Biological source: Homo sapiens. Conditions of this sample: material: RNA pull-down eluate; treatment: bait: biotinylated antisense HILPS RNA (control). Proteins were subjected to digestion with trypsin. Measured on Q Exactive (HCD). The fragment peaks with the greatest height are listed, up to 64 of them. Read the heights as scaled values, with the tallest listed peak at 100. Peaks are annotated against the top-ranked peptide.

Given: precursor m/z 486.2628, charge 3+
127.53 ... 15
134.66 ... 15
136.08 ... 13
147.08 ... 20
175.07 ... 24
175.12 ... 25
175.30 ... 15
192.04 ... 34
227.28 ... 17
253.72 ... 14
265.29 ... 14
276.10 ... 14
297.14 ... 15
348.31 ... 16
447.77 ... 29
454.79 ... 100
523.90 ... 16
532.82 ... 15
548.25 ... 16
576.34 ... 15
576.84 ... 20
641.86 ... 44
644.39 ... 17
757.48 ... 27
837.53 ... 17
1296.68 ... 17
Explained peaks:
  641.86 y11^2
  447.77 y7^2
  757.48 y6
  175.12 y1
  175.07 b2
  576.84 y10^2 iso1
  147.08 a2
  644.39 y5
  576.34 y10^2
  532.82 y9^2
Proposed sequence: SSMSGLHLVK[Carbamidomethyl]QGR
ID confidence: likely, 70%
Also possible: other, unlikely, 30%
Neutral mass: 1455.767 Da